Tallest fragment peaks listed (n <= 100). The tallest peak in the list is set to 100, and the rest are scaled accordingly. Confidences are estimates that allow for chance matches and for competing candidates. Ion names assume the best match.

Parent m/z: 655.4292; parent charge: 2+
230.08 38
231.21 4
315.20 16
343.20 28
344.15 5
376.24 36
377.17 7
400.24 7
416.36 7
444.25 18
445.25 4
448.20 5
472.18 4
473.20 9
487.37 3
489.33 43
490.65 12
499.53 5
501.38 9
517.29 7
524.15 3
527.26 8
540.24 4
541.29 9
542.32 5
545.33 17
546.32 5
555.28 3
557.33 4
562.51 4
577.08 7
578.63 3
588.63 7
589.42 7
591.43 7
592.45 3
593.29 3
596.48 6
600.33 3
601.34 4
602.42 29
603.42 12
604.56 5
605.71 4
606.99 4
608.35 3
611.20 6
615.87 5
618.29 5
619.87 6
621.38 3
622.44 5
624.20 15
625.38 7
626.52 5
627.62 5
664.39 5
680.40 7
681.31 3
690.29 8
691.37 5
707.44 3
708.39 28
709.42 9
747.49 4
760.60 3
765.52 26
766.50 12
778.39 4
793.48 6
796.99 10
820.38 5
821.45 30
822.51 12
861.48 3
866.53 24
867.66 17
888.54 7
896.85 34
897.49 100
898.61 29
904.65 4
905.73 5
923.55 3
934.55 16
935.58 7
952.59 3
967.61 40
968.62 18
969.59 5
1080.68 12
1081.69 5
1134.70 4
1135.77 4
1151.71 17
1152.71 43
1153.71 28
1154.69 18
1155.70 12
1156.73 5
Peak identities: y2+ = 489.33; y6+ = 967.61; y1+ = 376.24; b5+ = 821.45; y3+ = 602.42; b1+ = 343.20; b4+ = 708.39; y4+ = 765.52; y5+ = 866.53; y6+ isotope = 968.62; b2+ = 444.25; b3+ = 545.33; a1+ = 315.20; b6+ = 934.55; y3+ isotope = 603.42; b5+ isotope = 822.51; y4+ isotope = 766.50; b4+ isotope = 709.42; b3-H2O+ = 527.26; b4-H2O+ = 690.29; y1+ isotope = 377.17; a3+ = 517.29; b6+ isotope = 935.58; a2+ = 416.36; a4+ = 680.40; a5+ = 793.48; b3+ isotope = 546.32; y4-H2O+ = 747.49; b2+ isotope = 445.25
ID: (+229.16)-LTTYILK(+229.16)
Reliability: confident
Modified residues: a TMT 6/10/11-plex tag on the N-terminus and a TMT 6/10/11-plex tag on K7 | Chemical formula: C57[13C]8H110N10[15N]2O15 | Precursor error: +1.2 ppm | Explained intensity: 42% | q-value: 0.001 | Measured neutral mass: 1308.844 Da | Stretches of unproven order: none

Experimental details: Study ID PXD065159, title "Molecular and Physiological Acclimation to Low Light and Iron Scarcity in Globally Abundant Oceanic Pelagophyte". Sample organism: Pelagomonas calceolata. Conditions of this sample: strain: CCMP1756; material: cells; medium: Aquil synthetic seawater; mixed conditions: iron replete, deplete and resupply at high and low light, day and night, plus pooled reference; fraction: 3. Protein digestion was performed with trypsin. Note that the data were acquired on LTQ Orbitrap Velos with CID fragmentation. Low-resolution MS/MS; allow 0.5 m/z on fragment masses.